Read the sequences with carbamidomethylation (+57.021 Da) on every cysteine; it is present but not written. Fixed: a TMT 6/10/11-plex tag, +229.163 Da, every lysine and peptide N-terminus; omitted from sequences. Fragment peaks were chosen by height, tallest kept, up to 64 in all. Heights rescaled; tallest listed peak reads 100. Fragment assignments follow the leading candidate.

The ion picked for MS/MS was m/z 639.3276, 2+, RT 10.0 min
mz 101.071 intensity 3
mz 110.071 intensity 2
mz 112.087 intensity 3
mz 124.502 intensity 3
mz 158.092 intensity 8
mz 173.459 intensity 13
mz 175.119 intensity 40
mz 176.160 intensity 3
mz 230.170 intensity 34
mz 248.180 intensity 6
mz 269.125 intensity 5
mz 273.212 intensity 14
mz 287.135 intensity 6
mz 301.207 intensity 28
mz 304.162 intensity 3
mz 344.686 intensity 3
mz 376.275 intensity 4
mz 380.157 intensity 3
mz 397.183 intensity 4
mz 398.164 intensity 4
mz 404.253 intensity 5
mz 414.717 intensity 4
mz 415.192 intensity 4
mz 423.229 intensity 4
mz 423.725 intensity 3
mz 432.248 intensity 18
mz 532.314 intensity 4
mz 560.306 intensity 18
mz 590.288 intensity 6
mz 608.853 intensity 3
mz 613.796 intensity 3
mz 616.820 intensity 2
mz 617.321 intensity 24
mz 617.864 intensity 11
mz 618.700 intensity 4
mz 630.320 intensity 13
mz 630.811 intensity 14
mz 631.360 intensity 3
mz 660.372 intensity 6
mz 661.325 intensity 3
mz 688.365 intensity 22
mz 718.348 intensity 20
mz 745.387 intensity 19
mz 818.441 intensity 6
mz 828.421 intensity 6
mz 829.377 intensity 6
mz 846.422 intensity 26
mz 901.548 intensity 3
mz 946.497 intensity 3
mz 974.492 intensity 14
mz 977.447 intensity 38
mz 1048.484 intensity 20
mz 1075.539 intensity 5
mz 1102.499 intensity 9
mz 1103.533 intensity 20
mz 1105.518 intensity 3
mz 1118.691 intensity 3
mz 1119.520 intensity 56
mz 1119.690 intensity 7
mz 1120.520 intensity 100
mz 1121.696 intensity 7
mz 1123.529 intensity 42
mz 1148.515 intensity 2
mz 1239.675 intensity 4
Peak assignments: y1 +R 175.119, y2 +E 304.162, y5 +GTQ 590.288, y6 +A 661.325, y7 +G 718.348, y9 +MQ 977.447, b1 +A 301.207, b2 +M 432.248, b3 +Q 560.306, b4 +G 617.321, b5 +A 688.365, b6 +G 745.387, b8 +TQ 974.492, b9 +E 1103.533, y1-NH3 158.092, y2-NH3 287.135, y3-NH3 415.192, y8-NH3 829.377, b7-H2O 828.421, a1 273.212, a2 404.253, a3 532.314, a5 660.372, a8 946.497, a9 1075.539, precursor-H2O++ 630.320, precursor-NH3++ 630.811, Q immonium 101.071, R-NH3 immonium 112.087, tag ion 230.170
Matches:
1. AMQGAGTQER - 99%
Elemental formula: C48[13C]4H89N16[15N]O18S
Monoisotopic mass: 1276.6397 Da
Intensity explained: 52%
Bond coverage: 8 of 9
Species: Homo sapiens

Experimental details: The sample derives from Homo sapiens. Peptides were generated by digestion with trypsin. Instrument: Orbitrap Fusion; fragmentation: HCD.